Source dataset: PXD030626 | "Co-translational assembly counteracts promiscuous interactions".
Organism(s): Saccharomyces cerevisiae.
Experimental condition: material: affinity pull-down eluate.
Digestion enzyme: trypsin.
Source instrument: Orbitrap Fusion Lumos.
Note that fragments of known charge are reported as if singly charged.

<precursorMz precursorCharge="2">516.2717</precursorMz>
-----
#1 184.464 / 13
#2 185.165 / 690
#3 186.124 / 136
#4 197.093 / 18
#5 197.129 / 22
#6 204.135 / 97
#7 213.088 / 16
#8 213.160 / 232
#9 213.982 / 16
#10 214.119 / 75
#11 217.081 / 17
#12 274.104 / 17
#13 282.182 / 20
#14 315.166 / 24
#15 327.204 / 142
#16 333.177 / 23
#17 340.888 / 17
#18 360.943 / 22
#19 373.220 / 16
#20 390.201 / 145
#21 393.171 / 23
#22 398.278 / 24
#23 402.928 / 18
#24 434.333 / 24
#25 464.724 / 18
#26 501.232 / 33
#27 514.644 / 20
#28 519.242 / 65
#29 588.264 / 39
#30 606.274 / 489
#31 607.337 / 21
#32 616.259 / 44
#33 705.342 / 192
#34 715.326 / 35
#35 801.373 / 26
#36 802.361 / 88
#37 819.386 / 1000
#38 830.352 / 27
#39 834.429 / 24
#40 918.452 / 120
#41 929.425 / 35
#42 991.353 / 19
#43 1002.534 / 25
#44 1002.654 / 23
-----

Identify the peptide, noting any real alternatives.
LVNVSEGEGK
Match confidence: 99%

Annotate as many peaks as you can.
a2 = 185.17 | y2-H2O = 186.12 | y2 = 204.14 | b2 = 213.16 | internal VN = 214.12 | internal SE = 217.08 | internal SEG = 274.10 | y3-H2O = 315.17 | b3 = 327.20 | y3 = 333.18 | y4 = 390.20 | y5-H2O = 501.23 | y5 = 519.24 | y6-H2O = 588.26 | y6 = 606.27 | y7 = 705.34 | y8-H2O = 801.37 | y8-NH3 = 802.36 | y8 = 819.39 | y9 = 918.45

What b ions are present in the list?
b2 and b3.